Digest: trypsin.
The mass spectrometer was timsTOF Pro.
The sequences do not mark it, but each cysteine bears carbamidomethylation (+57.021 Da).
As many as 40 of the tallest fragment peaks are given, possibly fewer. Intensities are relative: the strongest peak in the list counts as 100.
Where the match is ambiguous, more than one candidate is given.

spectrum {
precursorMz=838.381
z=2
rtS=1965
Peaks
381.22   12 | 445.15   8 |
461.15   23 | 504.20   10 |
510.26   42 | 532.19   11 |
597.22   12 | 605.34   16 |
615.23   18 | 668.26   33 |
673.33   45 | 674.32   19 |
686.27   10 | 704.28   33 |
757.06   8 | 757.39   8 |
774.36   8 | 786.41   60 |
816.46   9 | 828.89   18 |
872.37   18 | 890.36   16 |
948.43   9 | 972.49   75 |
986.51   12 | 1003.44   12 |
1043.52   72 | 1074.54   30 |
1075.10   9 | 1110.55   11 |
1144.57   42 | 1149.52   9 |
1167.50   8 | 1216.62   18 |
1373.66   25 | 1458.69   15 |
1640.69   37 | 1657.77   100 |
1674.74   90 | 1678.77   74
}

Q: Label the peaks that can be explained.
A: {"y3": 381.22, "y4": 510.26, "y5": 673.33, "y6": 786.41, "y7": 972.49, "y8": 1043.52, "y9": 1144.57, "b4": 461.15, "b5": 532.19, "b7": 704.28, "b8": 890.36, "b9": 1003.44, "b6-H2O": 615.23, "b7-H2O": 686.27}

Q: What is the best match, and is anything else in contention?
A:
#1 Q[Deamidated]SDEATAWLYEAYK | 0.95

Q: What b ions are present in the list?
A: b4, b5, b7, b8 and b9.

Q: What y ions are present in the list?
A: y3, y4, y5, y6, y7, y8 and y9.